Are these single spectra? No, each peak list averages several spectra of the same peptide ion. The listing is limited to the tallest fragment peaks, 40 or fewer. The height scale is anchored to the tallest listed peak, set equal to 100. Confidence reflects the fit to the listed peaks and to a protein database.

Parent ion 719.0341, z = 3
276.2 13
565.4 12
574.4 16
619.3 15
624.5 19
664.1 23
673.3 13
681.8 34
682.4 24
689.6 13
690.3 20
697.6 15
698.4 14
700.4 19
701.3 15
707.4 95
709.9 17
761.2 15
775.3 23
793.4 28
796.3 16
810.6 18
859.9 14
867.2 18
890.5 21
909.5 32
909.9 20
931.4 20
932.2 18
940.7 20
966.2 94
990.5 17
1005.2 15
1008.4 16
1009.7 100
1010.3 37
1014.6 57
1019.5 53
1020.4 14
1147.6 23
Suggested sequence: HSIVQVESQKEEAATIEEK 99%
Modified residues: none
Elemental formula: C91H151N25O35
Calculated mass: 2154.0804 Da
Intensity explained: 57%
Bonds covered: 13 of 18
Source protein: DNA-directed RNA polymerase I subunit RPA12 (rpa12, O94703)
Protein positions: 61-79
Peak identities:
m/z 276.2: y2
m/z 565.4: b5 or y10-H2O²⁺
m/z 574.4: y10²⁺
m/z 619.3: y5
m/z 624.5: b11-H2O²⁺
m/z 681.8: y12²⁺
m/z 690.3: y6
m/z 793.4: b7
m/z 796.3: y14²⁺
m/z 810.6: b15-H2O²⁺
m/z 859.9: y15²⁺
m/z 890.5: y8
m/z 909.5: y16²⁺
m/z 940.7: b17²⁺
m/z 966.2: y17²⁺
m/z 990.5: b9-H2O
m/z 1005.2: b18²⁺
m/z 1008.4: b9
m/z 1009.7: y18²⁺
m/z 1019.5: y9
m/z 1020.4: y9+i
m/z 1147.6: y10

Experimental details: In terms of species, the sample is from Schizosaccharomyces pombe. Fragmentation mode: CID. Low-resolution MS/MS; allow 0.5 m/z on fragment masses.